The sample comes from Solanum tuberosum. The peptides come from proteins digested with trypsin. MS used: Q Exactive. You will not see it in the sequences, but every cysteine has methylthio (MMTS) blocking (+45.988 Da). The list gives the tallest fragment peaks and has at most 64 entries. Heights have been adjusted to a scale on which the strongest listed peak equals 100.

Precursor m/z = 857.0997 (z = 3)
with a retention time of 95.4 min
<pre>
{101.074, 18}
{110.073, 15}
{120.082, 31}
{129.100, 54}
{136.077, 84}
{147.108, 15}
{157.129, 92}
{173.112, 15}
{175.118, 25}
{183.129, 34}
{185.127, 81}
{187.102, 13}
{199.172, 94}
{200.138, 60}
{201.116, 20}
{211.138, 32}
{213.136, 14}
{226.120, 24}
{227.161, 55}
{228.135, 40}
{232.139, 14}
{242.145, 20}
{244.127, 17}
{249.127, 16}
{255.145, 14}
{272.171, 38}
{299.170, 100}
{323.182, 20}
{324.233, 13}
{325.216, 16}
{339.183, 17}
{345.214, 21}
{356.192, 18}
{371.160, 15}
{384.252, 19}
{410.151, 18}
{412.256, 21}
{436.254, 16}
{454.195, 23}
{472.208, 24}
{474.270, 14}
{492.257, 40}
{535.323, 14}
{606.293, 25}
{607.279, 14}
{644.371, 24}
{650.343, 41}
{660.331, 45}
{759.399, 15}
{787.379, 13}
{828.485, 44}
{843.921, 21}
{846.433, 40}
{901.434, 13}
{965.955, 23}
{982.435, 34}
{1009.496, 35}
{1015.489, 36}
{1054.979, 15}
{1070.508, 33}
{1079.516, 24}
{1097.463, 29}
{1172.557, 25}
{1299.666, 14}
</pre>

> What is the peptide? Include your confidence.
ALNIQVEDLGTDKYYSVGEEIGR
Reliability: confident

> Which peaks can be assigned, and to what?
immonium Y: 136.077
y1: 175.118
b2: 185.127
internal-SVG-H2O: 226.120
y2: 232.139
internal-SVG: 244.127
b3: 299.170
internal-NIQ: 356.192
b4: 412.256
y4: 474.270
y6: 660.331
y7: 759.399
y14++: 787.379
y15++: 843.921
y8: 846.433
y16++: 901.434
y17++: 965.955
y9: 1009.496
y18++: 1015.489
y19-H2O++: 1070.508
y19++: 1079.516
y10: 1172.557